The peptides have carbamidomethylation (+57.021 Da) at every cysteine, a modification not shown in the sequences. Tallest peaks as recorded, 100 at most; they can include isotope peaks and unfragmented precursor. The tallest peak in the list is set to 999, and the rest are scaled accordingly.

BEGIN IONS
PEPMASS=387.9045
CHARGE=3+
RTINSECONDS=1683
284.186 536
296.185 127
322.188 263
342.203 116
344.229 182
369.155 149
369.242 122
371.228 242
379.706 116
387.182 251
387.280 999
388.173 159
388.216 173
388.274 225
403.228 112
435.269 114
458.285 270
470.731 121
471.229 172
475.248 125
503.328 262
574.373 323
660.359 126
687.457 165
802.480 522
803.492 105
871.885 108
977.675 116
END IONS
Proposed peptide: FVIDLASLRK
ID confidence: 99%
Intensity explained: 31% | Bond coverage: 5 of 9 | Neutral mass: 1160.692 Da | Order not fixed by the main ion series: F1-V2, S7-K10
Fragment annotation: 503.33 -> y4 | 574.37 -> y5 | 687.46 -> y6 | 344.23 -> y6++ | 802.48 -> y7 | 458.29 -> y8++ | 475.25 -> b4 | 342.20 -> int(IDL)

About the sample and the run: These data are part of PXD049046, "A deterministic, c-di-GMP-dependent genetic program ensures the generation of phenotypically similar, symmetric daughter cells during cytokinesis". Biological source: Myxococcus xanthus. Sample conditions: material: cells; treatment: biotin 100 µM and cephalexin 35 µg/ml; time: 4 h; medium: 1% CTT liquid medium; extract: streptavidin enrichment of biotinylated proteins, on-bead tryptic digest. Proteins were proteolysed with trypsin. Spectra were acquired by HCD fragmentation; the instrument was Orbitrap Exploris 480.